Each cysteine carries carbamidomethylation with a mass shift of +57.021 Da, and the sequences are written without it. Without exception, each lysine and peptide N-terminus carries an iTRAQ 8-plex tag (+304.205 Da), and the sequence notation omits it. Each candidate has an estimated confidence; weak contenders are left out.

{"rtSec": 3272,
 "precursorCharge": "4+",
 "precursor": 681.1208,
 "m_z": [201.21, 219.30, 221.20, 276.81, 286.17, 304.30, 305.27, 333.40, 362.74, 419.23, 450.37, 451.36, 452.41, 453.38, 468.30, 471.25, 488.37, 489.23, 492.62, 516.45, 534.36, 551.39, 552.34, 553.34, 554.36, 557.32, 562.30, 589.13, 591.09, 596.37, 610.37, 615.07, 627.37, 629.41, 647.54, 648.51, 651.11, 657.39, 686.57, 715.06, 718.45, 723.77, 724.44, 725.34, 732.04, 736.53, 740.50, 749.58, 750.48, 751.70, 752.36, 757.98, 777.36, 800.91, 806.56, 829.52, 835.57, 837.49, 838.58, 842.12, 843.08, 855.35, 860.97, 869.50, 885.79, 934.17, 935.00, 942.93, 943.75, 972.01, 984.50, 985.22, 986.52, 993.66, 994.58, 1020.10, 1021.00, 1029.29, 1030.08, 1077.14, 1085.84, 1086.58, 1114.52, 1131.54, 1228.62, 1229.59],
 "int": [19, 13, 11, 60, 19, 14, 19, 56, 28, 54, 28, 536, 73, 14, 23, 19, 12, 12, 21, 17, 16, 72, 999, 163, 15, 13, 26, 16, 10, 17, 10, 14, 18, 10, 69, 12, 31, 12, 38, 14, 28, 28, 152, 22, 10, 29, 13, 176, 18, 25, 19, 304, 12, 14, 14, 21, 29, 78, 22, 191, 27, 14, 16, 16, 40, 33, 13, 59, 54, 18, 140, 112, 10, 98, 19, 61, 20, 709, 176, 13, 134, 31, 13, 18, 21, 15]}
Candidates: {"YQQLFEDIRGQSDTAITK": "confident, 99%"}
Modified residues: only the fixed ones; Molecular formula: C106[13C]14H193N31[15N]2O38; Monoisotopic mass: 2720.4595 Da; Mass error: -2.0 ppm; Cleavages seen: 10 of 17; Protein: DNA replication licensing factor MCM4 (Mcm4, A6JSR9); Location: 819-836; Measured neutral mass: 2720.454 Da
Identified fragments: {"y2 2+": 276.81, "y3 2+": 333.40, "y1": 451.36, "y1 13C": 452.41, "b1": 468.30, "y2": 552.34, "y2 13C": 553.34, "y4-H2O": 718.45, "b3": 724.44, "b3 13C": 725.34, "y4": 736.53, "b9 2+": 749.58, "b11 2+": 842.12, "b5": 984.50, "b14-NH3 2+": 985.22, "b14 2+": 993.66, "b15-H2O 2+": 1020.10, "b15 2+": 1029.29, "b16 2+": 1085.84, "b7": 1228.62, "b7 13C": 1229.59}

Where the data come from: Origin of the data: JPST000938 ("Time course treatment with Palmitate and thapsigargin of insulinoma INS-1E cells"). The sample was sourced from Rattus rattus. Sample conditions: material: INS-1E insulinoma cells; strain: INS-1E. Digestion enzyme: trypsin. Mass spectrometer: LTQ Orbitrap Velos. Fragmentation method: CID. Fragment tolerance: 0.5 m/z.